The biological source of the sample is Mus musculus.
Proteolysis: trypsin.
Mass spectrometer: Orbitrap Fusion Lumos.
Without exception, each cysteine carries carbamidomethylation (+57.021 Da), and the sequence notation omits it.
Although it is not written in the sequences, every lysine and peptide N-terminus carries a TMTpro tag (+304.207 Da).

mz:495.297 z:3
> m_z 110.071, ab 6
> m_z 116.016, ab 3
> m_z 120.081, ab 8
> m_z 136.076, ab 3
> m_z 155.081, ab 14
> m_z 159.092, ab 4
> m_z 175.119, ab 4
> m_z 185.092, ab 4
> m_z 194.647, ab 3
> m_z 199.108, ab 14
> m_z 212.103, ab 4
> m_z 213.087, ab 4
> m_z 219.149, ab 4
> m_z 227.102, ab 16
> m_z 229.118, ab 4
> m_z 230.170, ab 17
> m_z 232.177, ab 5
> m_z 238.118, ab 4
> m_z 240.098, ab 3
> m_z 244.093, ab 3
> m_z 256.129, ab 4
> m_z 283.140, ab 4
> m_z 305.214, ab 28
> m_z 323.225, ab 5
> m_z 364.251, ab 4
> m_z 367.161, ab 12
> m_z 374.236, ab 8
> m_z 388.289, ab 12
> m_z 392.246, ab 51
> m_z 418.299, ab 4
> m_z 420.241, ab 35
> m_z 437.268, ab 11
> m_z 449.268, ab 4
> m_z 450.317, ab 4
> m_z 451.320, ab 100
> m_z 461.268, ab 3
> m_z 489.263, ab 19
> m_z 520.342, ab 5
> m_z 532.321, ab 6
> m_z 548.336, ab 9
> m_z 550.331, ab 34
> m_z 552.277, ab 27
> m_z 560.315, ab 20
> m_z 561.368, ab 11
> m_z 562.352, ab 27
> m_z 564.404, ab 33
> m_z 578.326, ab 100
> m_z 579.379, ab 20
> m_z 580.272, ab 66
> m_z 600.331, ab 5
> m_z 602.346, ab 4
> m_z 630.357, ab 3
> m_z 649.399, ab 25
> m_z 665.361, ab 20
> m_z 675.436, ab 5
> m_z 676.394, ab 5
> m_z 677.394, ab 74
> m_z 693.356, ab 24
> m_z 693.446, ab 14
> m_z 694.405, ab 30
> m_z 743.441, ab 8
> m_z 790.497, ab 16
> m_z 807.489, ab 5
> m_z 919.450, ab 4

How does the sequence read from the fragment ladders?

A precursor at m/z 495.297 with charge 3+ means a neutral mass of 1482.869 Da.

The y ions, taken from the C-terminus, build up from water plus a proton (19.018):
y1 451.320: +432.302 = K(+304.21)
y2 579.379: +128.059 = Q
y3 694.405: +115.026 = D
y4 807.489: +113.084 = L/I
Between the last y ion and the whole peptide (MH+): 676.39 = a gap that this step does not resolve

b series, read from the N-terminus, beginning at a proton (1.007):
b1 392.246: +391.239 = S with the terminal +304.21
b2 578.326: +186.080 = W
b3 677.394: +99.068 = V

The matched peptide reads SWVIDQK and has a calculated mass of 1482.869 Da. Caveat: nothing in these steps tells L from I.

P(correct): 0.99
Ion assignments: y1+ 451.320, b2+ 578.326, b3+ 677.394, b1+ 392.246, a2+ 550.331, y3+ 694.405, cleaved tag 305.214, y2-NH3+ 562.352, a3+ 649.399, b2-H2O+ 560.315, y2+ 579.379, y2-H2O+ 561.368, y4+ 807.489, y3-H2O+ 676.394, Imm-W 159.092, int ID 229.118, a1+ 364.251, int DQ 244.093